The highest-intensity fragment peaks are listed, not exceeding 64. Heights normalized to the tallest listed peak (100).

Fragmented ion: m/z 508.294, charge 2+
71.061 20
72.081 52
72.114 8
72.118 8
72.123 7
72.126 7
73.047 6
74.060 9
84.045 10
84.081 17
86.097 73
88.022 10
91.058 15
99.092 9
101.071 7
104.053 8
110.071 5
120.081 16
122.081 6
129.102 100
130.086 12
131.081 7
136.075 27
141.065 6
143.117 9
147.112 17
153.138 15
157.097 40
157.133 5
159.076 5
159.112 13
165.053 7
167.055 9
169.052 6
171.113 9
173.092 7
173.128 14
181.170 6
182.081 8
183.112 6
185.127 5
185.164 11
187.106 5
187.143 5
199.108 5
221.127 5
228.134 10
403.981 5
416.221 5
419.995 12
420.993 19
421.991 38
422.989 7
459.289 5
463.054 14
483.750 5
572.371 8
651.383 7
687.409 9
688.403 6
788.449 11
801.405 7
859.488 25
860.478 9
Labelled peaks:
y1 +K	147.112
y4 +QAL	459.289
y5 +I	572.371
y7 +TD	788.449
y8 +A	859.488
b2 +GV	157.097
b3 +A	228.134
y1-NH3	130.086
a2	129.102
internal VA-CO	143.117
internal AL-CO	157.133
internal VA	171.113
internal AT	173.092
internal AL	185.127
V immonium	72.081
T immonium	74.060
Q-NH3 immonium	84.045
K-NH3 immonium	84.081
L/I immonium	86.097
Q immonium	101.071
Best match: GVATDIQALK
Assignment confidence: 0.99
Modified residues: none
Matched intensity: 50%
Bonds covered: 5 of 9
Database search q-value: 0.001
Order not shown by the fragments: G1-V2, T4-D5, Q7-L9

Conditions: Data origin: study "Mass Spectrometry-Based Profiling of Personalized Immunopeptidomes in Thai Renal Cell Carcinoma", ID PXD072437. Sample source (organism): Homo sapiens. Sample details: material: kidney tumour tissue; clinical group: renal cell carcinoma; extract: HLA class I immunopeptides (W6/32 immunoprecipitation); fraction: 2. Enzyme: none (no digestion step). Acquisition instrument: Q Exactive HF.